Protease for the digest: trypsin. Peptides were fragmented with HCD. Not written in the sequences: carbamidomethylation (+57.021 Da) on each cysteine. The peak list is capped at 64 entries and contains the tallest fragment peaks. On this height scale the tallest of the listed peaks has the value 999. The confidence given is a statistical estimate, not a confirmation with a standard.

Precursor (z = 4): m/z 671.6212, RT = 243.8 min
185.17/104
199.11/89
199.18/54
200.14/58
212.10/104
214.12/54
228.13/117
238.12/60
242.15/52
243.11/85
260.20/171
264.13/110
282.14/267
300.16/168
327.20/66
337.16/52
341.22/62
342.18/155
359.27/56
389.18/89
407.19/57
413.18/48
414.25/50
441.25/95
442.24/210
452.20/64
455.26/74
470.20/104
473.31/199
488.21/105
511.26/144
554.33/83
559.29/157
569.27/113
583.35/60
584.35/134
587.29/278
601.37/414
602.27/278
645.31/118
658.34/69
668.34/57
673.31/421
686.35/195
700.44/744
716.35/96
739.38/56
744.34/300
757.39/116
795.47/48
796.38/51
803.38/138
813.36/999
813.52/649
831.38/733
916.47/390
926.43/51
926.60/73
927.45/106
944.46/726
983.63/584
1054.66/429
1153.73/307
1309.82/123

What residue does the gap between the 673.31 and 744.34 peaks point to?
Measured gap 71.03 versus residue mass 71.04: a match to alanine (A).

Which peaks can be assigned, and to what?
260.20 -> y2+ +LK | 359.27 -> y3+ +V | 473.31 -> y4+ +N | 601.37 -> y5+ +Q | 700.44 -> y6+ +V | 813.52 -> y7+ +L | 926.60 -> y8+ +I | 983.63 -> y9+ +G | 1054.66 -> y10+ +A | 1153.73 -> y11+ +V | 1309.82 -> y13+ +GV | 442.24 -> b4+ | 602.27 -> b5+ +C | 673.31 -> b6+ +A | 337.16 -> b6++ | 744.34 -> b7+ +A | 831.38 -> b8+ +S | 944.46 -> b9+ +L | 584.35 -> y5-NH3+ | 813.36 -> b8-H2O+ | 407.19 -> b8-H2O++ | 414.25 -> a4+ | 645.31 -> a6+ | 716.35 -> a7+ | 803.38 -> a8+ | 916.47 -> a9+ | 199.11 -> internal PT | 200.14 -> internal VQ-CO | 214.12 -> internal NV | 228.13 -> internal VQ | 242.15 -> internal AGI | 243.11 -> internal QN | 282.14 -> internal PTT-H2O | 300.16 -> internal PTT | 327.20 -> internal NVL | 341.22 -> internal LVQ | 342.18 -> internal VQN | 389.18 -> internal TMGV | 441.25 -> internal VQNV | 455.26 -> internal LVQN | 587.29 -> internal PTTMGV

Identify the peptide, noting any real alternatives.
REGVCAASLPTTMGVVAGILVQNVLK
Assignment confidence: confident, 99%
Not ruled out: -

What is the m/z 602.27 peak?
The peak at m/z 602.27 is b5+: the first 5 residues (REGVC), charge 1+.